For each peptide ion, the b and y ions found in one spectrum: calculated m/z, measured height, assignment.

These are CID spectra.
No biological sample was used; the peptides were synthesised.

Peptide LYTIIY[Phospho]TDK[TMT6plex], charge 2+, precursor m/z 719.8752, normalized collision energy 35
277.155 5 b2
376.276 51 y1
378.202 17 b3
491.303 34 y2
531.278 34 y6++
581.802 63 y7++
592.350 46 y3
604.370 14 b5
663.333 9 y8++
835.380 100 y4
847.400 27 b6
948.464 94 y5
1061.548 23 y6
1063.475 15 b8
1162.596 9 y7

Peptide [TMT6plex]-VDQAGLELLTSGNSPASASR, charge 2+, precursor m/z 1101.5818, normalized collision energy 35
329.239 9 b1
333.188 3 y3
420.220 4 y4
444.266 100 b2
572.324 34 b3
588.310 26 y6
643.361 42 b4
675.342 16 y7
695.352 1 y14++
700.383 33 b5
789.385 10 y8
813.467 52 b6
815.923 3 y17++
846.406 34 y9
879.953 3 y18++
933.438 44 y10
942.509 94 b7
1034.486 71 y11
1055.593 73 b8
1147.570 54 y12
1168.677 63 b9
1260.654 75 y13
1269.725 22 b10
1356.757 9 b11
1389.697 42 y14
1413.779 4 b12
1502.781 11 y15
1527.822 16 b13
1559.802 54 y16
1614.854 13 b14
1630.839 25 y17
1758.898 61 y18
1782.943 3 b16
1873.925 25 y19

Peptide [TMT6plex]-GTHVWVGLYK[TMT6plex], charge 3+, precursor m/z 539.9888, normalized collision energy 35
263.153 4 b3++
312.687 12 b4++
376.276 33 y1
388.239 1 b2
404.760 6 y5++
405.727 91 b5++
455.261 100 b6++
483.772 100 b7++
497.800 13 y6++
525.298 16 b3
621.845 28 b9++
624.367 34 b4
652.423 15 y3
709.445 86 y4
808.513 23 y5
810.446 4 b5
994.592 3 y6

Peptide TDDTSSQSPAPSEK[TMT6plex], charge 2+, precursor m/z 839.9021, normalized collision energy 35
332.109 1 b3
376.276 12 y1
433.157 4 b4
472.766 2 y7++
505.318 5 y2
520.189 3 b5
580.311 4 y9++
592.350 4 y3
607.221 6 b6
674.351 12 y11++
689.403 74 y4
731.865 10 y12++
735.279 19 b7
760.440 4 y5
789.378 5 y13++
822.311 69 b8
857.493 100 y6
944.525 64 y7
990.401 25 b10
1072.584 11 y8
1087.454 1 b11
1159.616 11 y9
1246.648 4 y10
1303.528 9 b13

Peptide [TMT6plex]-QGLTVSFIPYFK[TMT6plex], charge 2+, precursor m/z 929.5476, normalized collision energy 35
358.229 6 b1
376.276 8 y1
415.250 7 b2
523.344 9 y2
528.334 12 b3
629.382 18 b4
686.407 3 y3
728.450 19 b5
783.460 100 y4
815.482 13 b6
896.544 15 y5
962.551 19 b7
1043.613 9 y6
1075.635 54 b8
1130.645 24 y7
1229.713 9 y8
1330.761 12 y9
1335.751 4 b10
1443.845 1 y10
1482.819 4 b11
1500.866 7 y11